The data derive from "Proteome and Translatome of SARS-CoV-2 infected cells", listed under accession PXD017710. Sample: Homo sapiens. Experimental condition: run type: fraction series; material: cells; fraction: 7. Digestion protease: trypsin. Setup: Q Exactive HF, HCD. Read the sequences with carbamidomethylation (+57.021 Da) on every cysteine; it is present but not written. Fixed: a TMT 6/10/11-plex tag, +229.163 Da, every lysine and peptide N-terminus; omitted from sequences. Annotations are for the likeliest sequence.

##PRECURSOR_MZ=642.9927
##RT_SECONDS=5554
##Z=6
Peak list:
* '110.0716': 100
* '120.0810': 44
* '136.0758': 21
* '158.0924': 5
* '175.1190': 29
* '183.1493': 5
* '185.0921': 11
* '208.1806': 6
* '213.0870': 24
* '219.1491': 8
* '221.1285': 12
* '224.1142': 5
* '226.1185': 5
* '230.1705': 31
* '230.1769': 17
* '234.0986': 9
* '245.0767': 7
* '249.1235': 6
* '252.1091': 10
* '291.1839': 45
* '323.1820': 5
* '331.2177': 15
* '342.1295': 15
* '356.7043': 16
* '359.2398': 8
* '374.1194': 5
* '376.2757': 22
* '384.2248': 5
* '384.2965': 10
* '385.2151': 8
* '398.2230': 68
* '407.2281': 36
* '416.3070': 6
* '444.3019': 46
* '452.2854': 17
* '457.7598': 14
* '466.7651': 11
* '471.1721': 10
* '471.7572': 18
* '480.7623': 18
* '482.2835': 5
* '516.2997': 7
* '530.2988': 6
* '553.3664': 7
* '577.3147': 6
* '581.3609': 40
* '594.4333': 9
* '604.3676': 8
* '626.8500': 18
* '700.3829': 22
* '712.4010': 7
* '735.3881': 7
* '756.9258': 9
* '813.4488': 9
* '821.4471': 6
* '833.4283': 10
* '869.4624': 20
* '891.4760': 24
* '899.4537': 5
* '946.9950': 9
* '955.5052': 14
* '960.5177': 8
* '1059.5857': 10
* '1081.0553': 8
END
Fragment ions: 175.1190 is y1+ +R; 359.2398 is y3+ +AL; 869.4624 is y7+; 577.3147 is y9++ +QR; 385.2151 is y9+++; 626.8500 is y10++ +V; 700.3829 is y11++ +F; 756.9258 is y12++ +L; 821.4471 is y13++ +E; 331.2177 is b1+ +T; 444.3019 is b2+ +I; 581.3609 is b3+ +H; 291.1839 is b3++; 712.4010 is b4+ +M; 356.7043 is b4++; 813.4488 is b5+ +T; 407.2281 is b5++; 960.5177 is b6+ +F; 480.7623 is b6++; 1059.5857 is b7+ +V; 530.2988 is b7++; 158.0924 is y1-NH3+; 398.2230 is b5-H2O++; 471.7572 is b6-H2O++; 416.3070 is a2+; 553.3664 is a3+; 185.0921 is int. PD-CO; 213.0870 is int. PD; 221.1285 is int. TF-CO; 245.0767 is int. DE; 249.1235 is int. TF; 252.1091 is int. GGH; 342.1295 is int. PDE; 374.1194 is int. DEE; 471.1721 is int. PDEE; 110.0716 is H immonium; 120.0810 is F immonium; 230.1705 is intact tag
Proposed peptide: TIHMTFVPDEEVGGHQGM[Oxidation]ELFVQRPEFHALR (prob. 99%)
PTMs: oxidation on M18; Chemical formula: C169[13C]4H263N46[15N]O49S2; Theoretical neutral mass: 3851.9079 Da; Error: +1.2 ppm; Matched intensity: 74%; Bond coverage: 15 of 30; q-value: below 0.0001; Protein: Aminoacylase-1 (ACY1, Q03154); Residues: 138-168; Neutral mass: 3851.913 Da; Order taken from the database: P8-M18, Q23-R24, P25-H28, A29-L30